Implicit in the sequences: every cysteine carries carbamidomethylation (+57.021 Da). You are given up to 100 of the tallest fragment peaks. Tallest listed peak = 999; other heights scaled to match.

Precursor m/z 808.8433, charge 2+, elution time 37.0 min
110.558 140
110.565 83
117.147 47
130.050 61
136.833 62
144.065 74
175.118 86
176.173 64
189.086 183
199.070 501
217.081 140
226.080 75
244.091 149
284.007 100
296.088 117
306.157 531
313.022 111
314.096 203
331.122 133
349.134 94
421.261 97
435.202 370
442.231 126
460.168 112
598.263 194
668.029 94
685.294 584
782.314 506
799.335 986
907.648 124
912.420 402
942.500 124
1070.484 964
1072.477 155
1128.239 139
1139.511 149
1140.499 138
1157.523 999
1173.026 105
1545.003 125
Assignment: DTDQSGTINSYEMR (99%)
Modifications: none
Elemental formula: C64H101N19O28S
Monoisotopic mass: 1615.6784 Da
Mass error: -3.9 ppm
Matched intensity: 78%
Residues the ladder does not order: D1-T2, D3-Q4, G6-T7
Explained peaks: y1 (175.12) | y2 (306.16) | y3 (435.20) | y4 (598.26) | y5 (685.29) | y6 (799.34) | y7 (912.42) | y9 (1070.48) | y10 (1157.52) | b2 (217.08) | b4 (460.17) | y6-NH3 (782.31) | y10-H2O (1139.51) | y10-NH3 (1140.50) | b2-H2O (199.07) | b3-H2O (314.10) | a2 (189.09) | int(DQ) (244.09) | int(DQS) (331.12)

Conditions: Sample from Homo sapiens. Fragmented by HCD.